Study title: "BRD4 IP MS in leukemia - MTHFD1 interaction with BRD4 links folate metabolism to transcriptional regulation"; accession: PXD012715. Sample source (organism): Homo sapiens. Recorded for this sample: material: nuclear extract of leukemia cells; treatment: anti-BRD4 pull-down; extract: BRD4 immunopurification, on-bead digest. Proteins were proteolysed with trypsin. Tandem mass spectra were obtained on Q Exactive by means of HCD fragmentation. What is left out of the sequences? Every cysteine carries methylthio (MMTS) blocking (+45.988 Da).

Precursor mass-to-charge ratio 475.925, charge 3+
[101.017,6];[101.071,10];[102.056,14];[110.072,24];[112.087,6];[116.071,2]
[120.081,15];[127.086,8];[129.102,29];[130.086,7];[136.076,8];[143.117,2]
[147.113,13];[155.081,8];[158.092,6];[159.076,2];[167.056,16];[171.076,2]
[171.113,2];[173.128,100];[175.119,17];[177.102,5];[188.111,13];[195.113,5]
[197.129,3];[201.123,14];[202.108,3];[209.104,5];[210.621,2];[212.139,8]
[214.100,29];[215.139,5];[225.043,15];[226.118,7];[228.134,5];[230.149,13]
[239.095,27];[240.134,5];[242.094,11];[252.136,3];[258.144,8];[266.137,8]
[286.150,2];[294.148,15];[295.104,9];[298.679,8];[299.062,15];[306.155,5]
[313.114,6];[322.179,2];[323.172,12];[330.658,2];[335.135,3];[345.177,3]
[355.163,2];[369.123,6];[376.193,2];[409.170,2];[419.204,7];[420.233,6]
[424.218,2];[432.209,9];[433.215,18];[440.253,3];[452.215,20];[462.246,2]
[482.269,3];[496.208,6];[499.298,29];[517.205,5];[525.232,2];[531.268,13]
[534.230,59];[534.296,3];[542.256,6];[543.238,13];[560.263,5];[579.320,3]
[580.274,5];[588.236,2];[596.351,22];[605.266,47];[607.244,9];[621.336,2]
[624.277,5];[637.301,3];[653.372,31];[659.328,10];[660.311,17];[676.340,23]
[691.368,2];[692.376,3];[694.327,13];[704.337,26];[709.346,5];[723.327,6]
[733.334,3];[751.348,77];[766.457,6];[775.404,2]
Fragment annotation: y6 653.372, y4 499.298, imm H 110.072, y5 596.351, b6 660.311, y1 175.119, imm E 102.056, b5 531.268, imm Q 101.071, y5 2+ 298.679, b5 2+ 266.137, imm R-NH3 112.087, y1-NH3 158.092, y7 766.457, b2 209.104, b3 306.155, y4-NH3 482.269, y5-NH3 579.320, b4 2+ 202.108, b6 2+ 330.658, y2-NH3 286.150
Call: HAPPQELGPPVQR
Reliability: high
PTMs: none
Chemical formula: C63H100N20O18
Matched intensity: 21%
Taxon: Homo sapiens
Observed mass: 1424.753 Da
Specificity: one end was not made by the enzyme
Stretches of unproven order: H1-A2, P10-Q12